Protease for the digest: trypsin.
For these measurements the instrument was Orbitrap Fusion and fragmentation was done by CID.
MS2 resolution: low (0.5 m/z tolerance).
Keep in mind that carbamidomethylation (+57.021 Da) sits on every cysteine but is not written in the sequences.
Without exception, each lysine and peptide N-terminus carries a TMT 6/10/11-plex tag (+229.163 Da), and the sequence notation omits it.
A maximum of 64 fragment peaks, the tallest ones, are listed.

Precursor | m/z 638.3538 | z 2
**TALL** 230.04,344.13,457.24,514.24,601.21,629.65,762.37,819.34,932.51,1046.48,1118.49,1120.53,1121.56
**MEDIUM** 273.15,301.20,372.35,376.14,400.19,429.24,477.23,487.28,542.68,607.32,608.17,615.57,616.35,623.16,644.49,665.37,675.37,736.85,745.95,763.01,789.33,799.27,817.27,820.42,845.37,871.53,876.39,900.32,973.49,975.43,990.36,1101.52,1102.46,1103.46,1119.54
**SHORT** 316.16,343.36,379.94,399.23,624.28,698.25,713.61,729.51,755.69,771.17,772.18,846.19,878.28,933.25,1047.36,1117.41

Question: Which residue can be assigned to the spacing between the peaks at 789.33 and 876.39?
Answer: A residue mass of 87.03, that of serine (S), matches the observed gap of 87.06.

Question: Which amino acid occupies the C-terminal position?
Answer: R, arginine.

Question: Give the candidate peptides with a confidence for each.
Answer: AVSNPFQQR
ID confidence: 99%

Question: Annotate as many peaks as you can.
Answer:
629.65  precursor-H2O++
601.21  b4
876.39  y7
973.49  b7
400.19  b2
301.20  b1
1101.52  b8
975.43  y8
675.37  y5
845.37  b6
487.28  b3
273.15  a1
789.33  y6
372.35  a2
1102.46  b8 13C
698.25  b5
846.19  b6 13C

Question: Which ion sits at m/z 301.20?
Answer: m/z 301.20 is identified as b1, representing the first residue (A), charge 1+.